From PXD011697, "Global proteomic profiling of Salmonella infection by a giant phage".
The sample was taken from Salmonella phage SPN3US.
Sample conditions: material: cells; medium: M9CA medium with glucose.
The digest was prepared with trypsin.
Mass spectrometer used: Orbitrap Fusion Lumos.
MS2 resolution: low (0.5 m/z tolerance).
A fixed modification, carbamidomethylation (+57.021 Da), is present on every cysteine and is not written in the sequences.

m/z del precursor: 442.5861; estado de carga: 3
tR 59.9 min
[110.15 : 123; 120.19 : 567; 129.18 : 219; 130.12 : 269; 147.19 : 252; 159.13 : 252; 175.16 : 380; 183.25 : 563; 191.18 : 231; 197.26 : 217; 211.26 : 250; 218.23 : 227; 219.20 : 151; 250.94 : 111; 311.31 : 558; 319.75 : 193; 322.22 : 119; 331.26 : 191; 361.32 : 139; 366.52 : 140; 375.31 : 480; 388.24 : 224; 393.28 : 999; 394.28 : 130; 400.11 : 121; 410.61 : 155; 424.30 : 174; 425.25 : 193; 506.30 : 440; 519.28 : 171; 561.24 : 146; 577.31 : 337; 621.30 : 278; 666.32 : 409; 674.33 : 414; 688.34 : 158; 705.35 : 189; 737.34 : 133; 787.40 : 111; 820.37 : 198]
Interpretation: RVHLDQALAFR - 99%
Monoisotopic mass: 1324.7364 Da
Explained intensity: 49%
Backbone bonds with an ion: 4 of 10
Observed mass: 1324.736 Da
Order taken from the database: R1-D5, A7-A9
Peak identities:
[110.15 : 123 H immonium; 120.19 : 567 F immonium; 129.18 : 219 none; 130.12 : 269 none; 147.19 : 252 none; 159.13 : 252 none; 175.16 : 380 y1; 183.25 : 563 none; 191.18 : 231 none; 197.26 : 217 b3²⁺ or y3²⁺; 211.26 : 250 none; 218.23 : 227 none; 219.20 : 151 none; 250.94 : 111 none; 311.31 : 558 b5²⁺; 319.75 : 193 none; 322.22 : 119 y2; 331.26 : 191 none; 361.32 : 139 none; 366.52 : 140 none; 375.31 : 480 b6²⁺; 388.24 : 224 none; 393.28 : 999 y3 or b3; 394.28 : 130 none; 400.11 : 121 none; 410.61 : 155 y7²⁺ or b7²⁺; 424.30 : 174 none; 425.25 : 193 none; 506.30 : 440 y4 or b4; 519.28 : 171 none; 561.24 : 146 none; 577.31 : 337 y5; 621.30 : 278 b5; 666.32 : 409 none; 674.33 : 414 none; 688.34 : 158 y6-NH3; 705.35 : 189 y6; 737.34 : 133 none; 787.40 : 111 none; 820.37 : 198 y7 or b7]